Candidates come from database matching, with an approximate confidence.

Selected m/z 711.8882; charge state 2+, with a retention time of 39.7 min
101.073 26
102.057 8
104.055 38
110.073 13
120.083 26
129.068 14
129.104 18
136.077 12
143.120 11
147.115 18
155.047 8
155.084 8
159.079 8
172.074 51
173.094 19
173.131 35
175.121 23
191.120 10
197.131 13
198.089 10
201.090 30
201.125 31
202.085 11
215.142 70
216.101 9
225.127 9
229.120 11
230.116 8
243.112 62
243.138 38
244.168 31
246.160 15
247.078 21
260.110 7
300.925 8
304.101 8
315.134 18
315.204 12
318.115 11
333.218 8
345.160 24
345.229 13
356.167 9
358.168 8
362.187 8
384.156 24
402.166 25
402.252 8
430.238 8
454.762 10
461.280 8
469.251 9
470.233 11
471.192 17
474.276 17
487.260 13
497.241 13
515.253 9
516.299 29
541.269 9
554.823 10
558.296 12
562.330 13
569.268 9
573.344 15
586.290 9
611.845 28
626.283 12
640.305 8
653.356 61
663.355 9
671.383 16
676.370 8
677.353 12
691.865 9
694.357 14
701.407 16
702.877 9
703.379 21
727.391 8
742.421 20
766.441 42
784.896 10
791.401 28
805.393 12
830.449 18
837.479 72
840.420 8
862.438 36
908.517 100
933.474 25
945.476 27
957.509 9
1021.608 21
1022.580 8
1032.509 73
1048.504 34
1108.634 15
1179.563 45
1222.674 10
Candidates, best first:
#1 AENSLAALHNLNR, confident
PTMs: none
Molecular formula: C59H99N21O20
Calculated monoisotopic mass: 1421.7375 Da
Precursor error: +17.1 ppm
Bonds covered: 11 of 12
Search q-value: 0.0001
Peak labels: 102.057 (immonium E) | 110.073 (immonium H) | 173.094 (a2) | 175.121 (y1) | 201.090 (b2) | 315.134 (b3) | 384.156 (b4-H2O) | 402.166 (b4) | 402.252 (y3) | 454.762 (y8 2+) | 487.260 (a5) | 497.241 (b5-H2O) | 515.253 (b5) | 516.299 (y4) | 554.823 (y10 2+) | 558.296 (a6) | 569.268 (b6-NH3) | 586.290 (b6) | 611.845 (y11 2+) | 640.305 (b7-NH3) | 653.356 (y5) | 676.370 (y12 2+) | 702.877 (p-H2O 2+) | 703.379 (p-NH3 2+) | 766.441 (y6) | 837.479 (y7) | 908.517 (y8) | 1021.608 (y9) | 1108.634 (y10) | 1222.674 (y11)
Probably mixed in: GNAFSDEQVEVAR (2+), giving 172.074 (b2) | 243.112 (b3) | 246.160 (y2) | 345.229 (y3) | 474.276 (y4) | 573.344 (y5) | 701.407 (y6) | 830.449 (y7) | 945.476 (y8) | 1032.509 (y9)

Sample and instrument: Recorded for this sample: material: bacterial cells; medium: meat simulation medium; time: exponential growth phase. The sample was digested using trypsin. Fragmentation was carried out by HCD, with Q Exactive HF-X as the instrument.